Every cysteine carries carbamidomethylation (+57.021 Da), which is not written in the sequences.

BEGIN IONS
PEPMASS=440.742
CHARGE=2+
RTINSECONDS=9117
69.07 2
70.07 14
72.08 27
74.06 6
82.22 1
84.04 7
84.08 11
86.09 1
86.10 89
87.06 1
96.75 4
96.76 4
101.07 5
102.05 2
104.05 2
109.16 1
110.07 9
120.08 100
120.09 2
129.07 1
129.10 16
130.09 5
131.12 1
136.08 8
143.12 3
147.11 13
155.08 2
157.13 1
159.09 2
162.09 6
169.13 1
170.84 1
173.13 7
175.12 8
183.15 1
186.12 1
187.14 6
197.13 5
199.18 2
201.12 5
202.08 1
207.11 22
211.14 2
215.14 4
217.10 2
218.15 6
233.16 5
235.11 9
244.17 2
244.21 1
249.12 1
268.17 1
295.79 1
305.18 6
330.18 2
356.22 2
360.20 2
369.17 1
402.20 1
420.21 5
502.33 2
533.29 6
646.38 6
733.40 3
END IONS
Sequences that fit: {"FSLLDSAK": 0.99}
Mods: none
Chemical formula: C40H65N9O13
Explained intensity: 64%
Order not shown by the fragments: none
What each peak is: Imm-K-NH3 84.08, Imm-L/I 86.10, Imm-F 120.08, y1-H2O 129.10, y1-NH3 130.09, y1 147.11, y2-NH3 201.12, a2 207.11, b2-H2O 217.10, y2 218.15, b2 235.11, y3 305.18, b3-H2O 330.18, y4-H2O 402.20, y4 420.21, y5 533.29, y6 646.38, y7 733.40

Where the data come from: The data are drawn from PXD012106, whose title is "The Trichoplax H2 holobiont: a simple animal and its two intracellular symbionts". The sample derives from Trichoplax sp. H2. The sample: material: whole animals. Digestion of the proteins employed trypsin. How were the spectra acquired? On Q Exactive, using HCD.